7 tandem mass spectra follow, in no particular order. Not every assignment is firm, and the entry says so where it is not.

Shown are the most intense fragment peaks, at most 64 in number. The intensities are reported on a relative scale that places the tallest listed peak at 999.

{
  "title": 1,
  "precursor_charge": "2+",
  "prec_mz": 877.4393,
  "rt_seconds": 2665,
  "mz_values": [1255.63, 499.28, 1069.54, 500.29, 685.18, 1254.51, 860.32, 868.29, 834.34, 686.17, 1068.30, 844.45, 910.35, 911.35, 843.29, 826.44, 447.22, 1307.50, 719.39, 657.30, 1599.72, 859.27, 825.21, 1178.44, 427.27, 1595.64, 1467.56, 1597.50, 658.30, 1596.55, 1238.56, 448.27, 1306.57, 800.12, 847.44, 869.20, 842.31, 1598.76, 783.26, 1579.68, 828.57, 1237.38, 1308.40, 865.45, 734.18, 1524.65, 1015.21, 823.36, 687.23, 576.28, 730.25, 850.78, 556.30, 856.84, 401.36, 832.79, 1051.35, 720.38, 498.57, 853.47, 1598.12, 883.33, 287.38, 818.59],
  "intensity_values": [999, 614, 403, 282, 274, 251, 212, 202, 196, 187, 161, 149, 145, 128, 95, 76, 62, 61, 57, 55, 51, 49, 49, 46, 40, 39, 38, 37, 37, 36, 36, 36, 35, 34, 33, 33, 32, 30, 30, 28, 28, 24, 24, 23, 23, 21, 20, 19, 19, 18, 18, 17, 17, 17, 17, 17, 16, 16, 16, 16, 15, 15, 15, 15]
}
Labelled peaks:
* 447.22 = y4
* 576.28 = y5
* 843.29 = y8
* 1069.54 = y10
* 1255.63 = y12
* 1467.56 = y14
* 734.18 = y14++
* 499.28 = b3
* 685.18 = b5
* 1178.44 = b10
* 1307.50 = b11
* 1579.68 = b14
* 825.21 = y8-H2O
* 826.44 = y8-NH3
* 1237.38 = y12-H2O
* 1238.56 = y12-NH3
* 657.30 = a5
* 868.29 = p-H2O++
* 1308.40 = b11 13C
Suggested sequence: (tmt)-GPDGEPQ(deam)PGLESQGR
Estimated confidence: 80%
Other possibilities: (tmt)-GPDGEPQPGLESQGR as its M+1 isotope (10%)
The extra dalton could be deamidation or an isotope peak.

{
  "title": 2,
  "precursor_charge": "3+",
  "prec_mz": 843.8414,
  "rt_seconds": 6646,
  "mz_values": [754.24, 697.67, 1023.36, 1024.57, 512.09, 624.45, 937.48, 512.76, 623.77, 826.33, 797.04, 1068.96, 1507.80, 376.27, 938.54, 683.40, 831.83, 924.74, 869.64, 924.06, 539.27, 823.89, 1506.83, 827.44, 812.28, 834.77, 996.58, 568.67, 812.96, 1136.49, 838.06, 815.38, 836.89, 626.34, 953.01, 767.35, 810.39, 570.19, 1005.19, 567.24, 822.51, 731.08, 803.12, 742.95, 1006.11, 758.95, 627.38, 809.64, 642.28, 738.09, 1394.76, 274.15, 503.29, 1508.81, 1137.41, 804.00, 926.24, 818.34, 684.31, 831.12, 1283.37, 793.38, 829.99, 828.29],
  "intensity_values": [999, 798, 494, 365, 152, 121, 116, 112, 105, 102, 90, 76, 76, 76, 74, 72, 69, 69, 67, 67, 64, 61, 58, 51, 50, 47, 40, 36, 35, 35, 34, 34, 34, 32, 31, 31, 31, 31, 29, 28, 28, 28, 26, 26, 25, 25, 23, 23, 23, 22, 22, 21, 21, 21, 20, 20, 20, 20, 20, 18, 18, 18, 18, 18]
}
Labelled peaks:
* 376.27 = y1
* 539.27 = y2
* 626.34 = y3
* 683.40 = y4
* 754.24 = y5
* 926.24 = y7
* 1023.36 = y8
* 512.09 = y8++
* 1136.49 = y9
* 568.67 = y9++
* 642.28 = y10++
* 797.04 = y13++
* 767.35 = b5
* 937.48 = b7
* 623.77 = b10++
* 697.67 = b11++
* 1506.83 = b12
* 684.31 = y4 13C
* 938.54 = b7 13C
* 1137.41 = y9 13C
Suggested sequence: (tmt)-ILPLTGIPVLFLPGN(deam)AGSYK(tmt)
Estimated confidence: 95%
Other possibilities: none close
Cleavages seen: 11 of 19; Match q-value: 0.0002

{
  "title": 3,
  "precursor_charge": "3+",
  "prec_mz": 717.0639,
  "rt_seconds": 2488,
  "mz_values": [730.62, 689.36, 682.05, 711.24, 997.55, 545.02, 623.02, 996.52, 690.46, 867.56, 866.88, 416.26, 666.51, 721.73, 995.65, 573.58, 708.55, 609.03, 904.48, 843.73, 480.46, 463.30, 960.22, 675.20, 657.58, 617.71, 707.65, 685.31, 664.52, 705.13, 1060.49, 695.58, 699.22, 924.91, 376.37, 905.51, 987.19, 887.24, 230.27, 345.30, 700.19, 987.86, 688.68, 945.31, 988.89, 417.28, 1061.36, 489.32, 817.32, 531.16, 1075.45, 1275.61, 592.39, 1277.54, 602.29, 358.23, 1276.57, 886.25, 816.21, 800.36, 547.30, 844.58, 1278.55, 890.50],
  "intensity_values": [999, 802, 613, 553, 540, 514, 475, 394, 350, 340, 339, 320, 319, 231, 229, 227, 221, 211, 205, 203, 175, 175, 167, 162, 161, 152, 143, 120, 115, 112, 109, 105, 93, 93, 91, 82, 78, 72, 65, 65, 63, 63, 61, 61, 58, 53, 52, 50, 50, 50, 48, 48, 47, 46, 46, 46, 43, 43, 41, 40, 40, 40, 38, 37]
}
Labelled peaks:
* 376.37 = y1
* 463.30 = y2
* 592.39 = y3
* 689.36 = y4
* 345.30 = y4++
* 817.32 = y5
* 904.48 = y6
* 1060.49 = y8
* 866.88 = y12++
* 924.91 = y13++
* 416.26 = b2
* 480.46 = b5++
* 545.02 = b6++
* 573.58 = b7++
* 623.02 = b8++
* 666.51 = b9++
* 730.62 = b10++
* 843.73 = b12++
* 358.23 = y1-H2O
* 800.36 = y5-NH3
* 657.58 = b9-H2O++
* 721.73 = b10-H2O++ or b10-NH3++
* 417.28 = b2 13C
* 690.46 = y4 13C
* 905.51 = y6 13C
* 1061.36 = y8 13C
Suggested sequence: (tmt)-ADGK(tmt)EEGVSQPESK(tmt) as its M+1 isotope
Estimated confidence: 99%
Other possibilities: none close
Cleavages seen: 11 of 13; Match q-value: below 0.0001

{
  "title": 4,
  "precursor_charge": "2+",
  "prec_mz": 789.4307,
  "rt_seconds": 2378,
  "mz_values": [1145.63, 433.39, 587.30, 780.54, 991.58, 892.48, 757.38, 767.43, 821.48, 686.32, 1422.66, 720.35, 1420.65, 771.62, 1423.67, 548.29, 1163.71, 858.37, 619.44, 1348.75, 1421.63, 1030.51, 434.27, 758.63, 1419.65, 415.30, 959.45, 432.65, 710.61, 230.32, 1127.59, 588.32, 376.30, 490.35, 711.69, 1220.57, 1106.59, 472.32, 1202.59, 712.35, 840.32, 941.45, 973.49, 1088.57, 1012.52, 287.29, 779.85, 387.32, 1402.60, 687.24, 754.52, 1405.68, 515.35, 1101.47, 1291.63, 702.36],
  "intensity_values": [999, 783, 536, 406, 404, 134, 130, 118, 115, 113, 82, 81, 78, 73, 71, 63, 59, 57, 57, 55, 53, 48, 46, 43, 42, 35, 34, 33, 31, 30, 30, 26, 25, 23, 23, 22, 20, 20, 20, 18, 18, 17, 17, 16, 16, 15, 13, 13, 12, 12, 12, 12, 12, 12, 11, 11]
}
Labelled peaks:
* 376.30 = y1
* 433.39 = y2
* 548.29 = y3
* 619.44 = y4
* 720.35 = y5
* 821.48 = y6
* 892.48 = y7
* 991.58 = y8
* 1106.59 = y9
* 1163.71 = y10
* 587.30 = b4
* 686.32 = b5
* 757.38 = b6
* 858.37 = b7
* 959.45 = b8
* 1030.51 = b9
* 1145.63 = b10
* 1202.59 = b11
* 1088.57 = y9-H2O
* 941.45 = b8-H2O
* 1012.52 = b9-H2O
* 1127.59 = b10-H2O
* 780.54 = p-H2O++
* 434.27 = y2 13C
* 588.32 = b4 13C
* 687.24 = b5 13C
Suggested sequence: (tmt)-GQGDVATTAN(deam)GK(tmt)
Estimated confidence: 99%
Other possibilities: none close
Cleavages seen: 10 of 11; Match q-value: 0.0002

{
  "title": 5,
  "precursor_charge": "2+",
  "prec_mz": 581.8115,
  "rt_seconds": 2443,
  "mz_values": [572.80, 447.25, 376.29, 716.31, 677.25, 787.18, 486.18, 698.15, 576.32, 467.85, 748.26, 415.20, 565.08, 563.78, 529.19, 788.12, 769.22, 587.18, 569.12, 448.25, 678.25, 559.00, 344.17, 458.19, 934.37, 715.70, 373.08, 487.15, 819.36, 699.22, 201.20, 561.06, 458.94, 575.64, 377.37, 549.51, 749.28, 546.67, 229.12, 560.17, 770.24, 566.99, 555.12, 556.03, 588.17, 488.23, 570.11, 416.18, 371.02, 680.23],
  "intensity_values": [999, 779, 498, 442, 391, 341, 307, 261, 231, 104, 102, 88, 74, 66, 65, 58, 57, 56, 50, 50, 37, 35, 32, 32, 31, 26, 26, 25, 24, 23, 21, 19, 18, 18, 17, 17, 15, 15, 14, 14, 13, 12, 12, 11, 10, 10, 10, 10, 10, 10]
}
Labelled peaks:
* 376.29 = y1
* 447.25 = y2
* 576.32 = y3
* 677.25 = y4
* 748.26 = y5
* 819.36 = y6
* 934.37 = y7
* 467.85 = y7++
* 344.17 = b3
* 415.20 = b4
* 486.18 = b5
* 587.18 = b6
* 716.31 = b7
* 787.18 = b8
* 569.12 = b6-H2O
* 698.15 = b7-H2O
* 769.22 = b8-H2O
* 201.20 = a2
* 458.19 = a5
* 572.80 = p-H2O++
* 377.37 = y1 13C
* 416.18 = b4 13C
* 448.25 = y2 13C
* 487.15 = b5 13C
* 570.11 = b6-H2O 13C
* 588.17 = b6 13C
* 678.25 = y4 13C
* 699.22 = b7-H2O 13C
* 749.28 = y5 13C
* 770.24 = b8-H2O 13C
* 788.12 = b8 13C
Suggested sequence: DIDAATEAK(tmt)
Estimated confidence: 99%
Other possibilities: none close
Cleavages seen: 7 of 8; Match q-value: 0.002

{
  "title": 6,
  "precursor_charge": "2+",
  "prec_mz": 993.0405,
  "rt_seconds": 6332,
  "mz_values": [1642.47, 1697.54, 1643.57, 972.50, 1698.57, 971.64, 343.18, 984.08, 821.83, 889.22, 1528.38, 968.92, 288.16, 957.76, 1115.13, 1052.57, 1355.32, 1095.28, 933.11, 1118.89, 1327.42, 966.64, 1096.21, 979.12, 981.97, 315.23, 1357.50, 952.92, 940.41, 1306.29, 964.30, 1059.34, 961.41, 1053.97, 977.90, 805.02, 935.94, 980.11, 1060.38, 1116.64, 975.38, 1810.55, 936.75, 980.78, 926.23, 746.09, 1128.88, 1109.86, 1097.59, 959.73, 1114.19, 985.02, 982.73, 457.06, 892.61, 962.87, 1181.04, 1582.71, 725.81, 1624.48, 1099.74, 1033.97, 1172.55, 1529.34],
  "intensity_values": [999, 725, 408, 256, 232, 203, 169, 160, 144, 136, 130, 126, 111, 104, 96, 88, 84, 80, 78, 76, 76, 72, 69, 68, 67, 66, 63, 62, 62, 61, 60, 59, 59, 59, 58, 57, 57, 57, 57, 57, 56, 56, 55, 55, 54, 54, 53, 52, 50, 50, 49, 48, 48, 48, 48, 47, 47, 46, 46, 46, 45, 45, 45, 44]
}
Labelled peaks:
* 288.16 = y2
* 889.22 = y7
* 1052.57 = y8
* 1327.42 = y10
* 1642.47 = y12
* 821.83 = y12++
* 343.18 = b1
* 805.02 = b4
* 933.11 = b5
* 1306.29 = b8
* 1582.71 = b10
* 1697.54 = b11
* 1810.55 = b12
* 1528.38 = y11-NH3
* 1624.48 = y12-H2O
* 984.08 = p-H2O++
* 1529.34 = y11-NH3 13C
* 1643.57 = y12 13C
* 1698.57 = b11 13C
Suggested sequence: (tmt)-IPW(diox)FQYPIIYDIR
Estimated confidence: 90%
Other possibilities: none close
Cleavages seen: 9 of 12; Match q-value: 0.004

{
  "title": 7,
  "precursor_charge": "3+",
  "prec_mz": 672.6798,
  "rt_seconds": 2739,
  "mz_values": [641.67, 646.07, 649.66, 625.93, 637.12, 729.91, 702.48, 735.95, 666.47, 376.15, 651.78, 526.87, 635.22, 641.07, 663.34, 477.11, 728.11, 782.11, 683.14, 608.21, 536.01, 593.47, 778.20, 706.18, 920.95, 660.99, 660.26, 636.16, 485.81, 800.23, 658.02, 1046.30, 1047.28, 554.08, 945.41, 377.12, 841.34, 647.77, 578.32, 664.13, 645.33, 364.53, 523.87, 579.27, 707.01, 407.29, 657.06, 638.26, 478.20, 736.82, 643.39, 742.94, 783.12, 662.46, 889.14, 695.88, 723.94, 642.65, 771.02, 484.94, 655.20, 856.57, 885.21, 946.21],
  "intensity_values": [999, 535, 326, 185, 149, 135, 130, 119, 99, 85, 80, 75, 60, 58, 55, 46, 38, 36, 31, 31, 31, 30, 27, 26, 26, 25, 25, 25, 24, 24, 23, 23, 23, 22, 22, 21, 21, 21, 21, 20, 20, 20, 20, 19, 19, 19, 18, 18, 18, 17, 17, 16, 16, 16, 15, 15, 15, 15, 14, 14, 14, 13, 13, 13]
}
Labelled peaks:
* 554.08 = y4
* 683.14 = y5
* 782.11 = y6
* 945.41 = y7
* 1046.30 = y8
* 728.11 = b4
* 841.34 = b5
* 920.95 = b13++
* 783.12 = y6 13C
* 946.21 = y7 13C
Suggested sequence: (tmt)-HTEMIQTYVEHIER as its M+1 isotope
Estimated confidence: 90%
Other possibilities: none close
Cleavages seen: 8 of 13; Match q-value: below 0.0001

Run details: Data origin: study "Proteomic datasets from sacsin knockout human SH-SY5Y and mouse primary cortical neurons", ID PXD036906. The sample is from Mus musculus. Peptides were produced with trypsin as the protease. Fragmentation | CID. The fragment scans are low resolution (about ±0.5 m/z).